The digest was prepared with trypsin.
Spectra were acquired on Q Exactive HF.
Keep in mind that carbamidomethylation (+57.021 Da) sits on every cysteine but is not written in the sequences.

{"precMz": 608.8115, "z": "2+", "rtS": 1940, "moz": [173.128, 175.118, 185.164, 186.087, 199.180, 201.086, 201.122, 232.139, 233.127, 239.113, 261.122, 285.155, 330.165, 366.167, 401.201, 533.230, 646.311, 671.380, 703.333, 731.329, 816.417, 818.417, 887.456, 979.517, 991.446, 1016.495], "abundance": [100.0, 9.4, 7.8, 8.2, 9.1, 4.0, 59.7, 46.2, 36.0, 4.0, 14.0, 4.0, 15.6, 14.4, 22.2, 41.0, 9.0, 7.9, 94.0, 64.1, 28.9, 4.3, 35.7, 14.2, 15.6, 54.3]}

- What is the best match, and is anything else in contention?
  TVEALGLGEN(deam)GR [99%]

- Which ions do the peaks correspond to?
  175.118: y1; 232.139: y2; 533.230: y5; 646.311: y6; 703.333: y7; 816.417: y8; 887.456: y9; 1016.495: y10; 201.122: b2; 330.165: b3; 401.201: b4; 173.128: a2; 201.086: internal EA

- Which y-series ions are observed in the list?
  y1, y2, y5, y6, y7, y8, y9 and y10.

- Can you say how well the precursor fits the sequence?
  Calc. m/z 608.8120, error -0.9 ppm.

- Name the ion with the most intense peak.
  m/z 173.128: a2, the first 2 residues (TV), charge 1+, minus CO.

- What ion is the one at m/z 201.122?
  The peak at m/z 201.122 is assigned to b2, which represents the first 2 residues (TV), charge 1+.